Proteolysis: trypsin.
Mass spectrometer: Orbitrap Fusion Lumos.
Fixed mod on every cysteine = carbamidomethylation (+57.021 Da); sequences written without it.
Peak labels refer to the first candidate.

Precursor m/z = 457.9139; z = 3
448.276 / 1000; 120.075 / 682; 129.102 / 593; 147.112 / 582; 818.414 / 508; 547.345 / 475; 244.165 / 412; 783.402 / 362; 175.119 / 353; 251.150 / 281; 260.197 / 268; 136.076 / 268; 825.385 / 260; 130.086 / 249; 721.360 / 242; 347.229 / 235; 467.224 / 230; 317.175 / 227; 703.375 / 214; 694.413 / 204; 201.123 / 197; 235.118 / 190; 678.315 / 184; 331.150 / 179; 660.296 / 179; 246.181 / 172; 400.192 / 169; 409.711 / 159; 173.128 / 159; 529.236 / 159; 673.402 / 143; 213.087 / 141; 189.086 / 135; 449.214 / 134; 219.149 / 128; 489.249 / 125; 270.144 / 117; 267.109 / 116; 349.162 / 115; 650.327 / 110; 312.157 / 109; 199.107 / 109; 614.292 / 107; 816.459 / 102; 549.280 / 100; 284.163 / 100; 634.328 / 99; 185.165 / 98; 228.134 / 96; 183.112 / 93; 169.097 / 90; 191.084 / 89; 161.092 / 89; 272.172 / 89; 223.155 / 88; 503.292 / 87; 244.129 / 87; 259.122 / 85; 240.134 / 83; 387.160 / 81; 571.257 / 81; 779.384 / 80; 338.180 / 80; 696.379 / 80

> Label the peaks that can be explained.
y_1 147.112
y_2 260.197
y_3 347.229
y_4 448.276
y_5 547.345
y_6 694.413
b_3 349.162
b_5 549.280
b_6 678.315
b_7 825.385
y_1-H2O 129.102
y_1-NH3 130.086
b_3-H2O 331.150
a_6 650.327
internal HLS 338.180
internal HLSE 467.224

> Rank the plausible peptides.
NPHLSEFVTSIK
Probability: 99%